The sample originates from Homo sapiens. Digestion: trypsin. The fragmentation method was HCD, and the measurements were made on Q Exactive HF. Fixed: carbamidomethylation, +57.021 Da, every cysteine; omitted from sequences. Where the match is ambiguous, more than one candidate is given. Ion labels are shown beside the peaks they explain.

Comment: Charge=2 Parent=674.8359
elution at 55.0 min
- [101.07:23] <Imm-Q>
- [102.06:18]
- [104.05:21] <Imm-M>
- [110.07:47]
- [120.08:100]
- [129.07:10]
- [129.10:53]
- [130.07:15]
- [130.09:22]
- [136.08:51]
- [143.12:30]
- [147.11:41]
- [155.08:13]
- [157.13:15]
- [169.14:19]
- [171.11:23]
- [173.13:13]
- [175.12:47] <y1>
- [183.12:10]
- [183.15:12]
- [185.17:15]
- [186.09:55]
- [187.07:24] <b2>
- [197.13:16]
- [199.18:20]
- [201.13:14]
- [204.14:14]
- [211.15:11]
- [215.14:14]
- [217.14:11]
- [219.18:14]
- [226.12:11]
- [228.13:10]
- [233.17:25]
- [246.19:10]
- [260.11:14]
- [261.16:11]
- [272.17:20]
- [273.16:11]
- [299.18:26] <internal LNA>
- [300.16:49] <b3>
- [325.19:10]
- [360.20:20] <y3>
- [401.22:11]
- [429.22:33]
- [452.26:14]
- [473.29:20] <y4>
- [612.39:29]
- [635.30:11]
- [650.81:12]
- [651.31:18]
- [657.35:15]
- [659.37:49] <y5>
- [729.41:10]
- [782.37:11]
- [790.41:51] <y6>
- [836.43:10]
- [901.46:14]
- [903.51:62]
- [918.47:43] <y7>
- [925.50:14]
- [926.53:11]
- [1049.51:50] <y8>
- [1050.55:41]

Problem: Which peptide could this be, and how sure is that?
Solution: DAIMQMWLNAR
Assignment confidence: 99%

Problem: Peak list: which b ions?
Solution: b2 and b3.

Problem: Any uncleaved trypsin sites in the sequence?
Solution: Zero.

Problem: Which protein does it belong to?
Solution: Plasmalemma vesicle-associated protein (PLVAP, Q9BX97), residues 96 to 106.

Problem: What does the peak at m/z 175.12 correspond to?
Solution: The ion at m/z 175.12 is y1, corresponding to the last residue (R), charge 1+.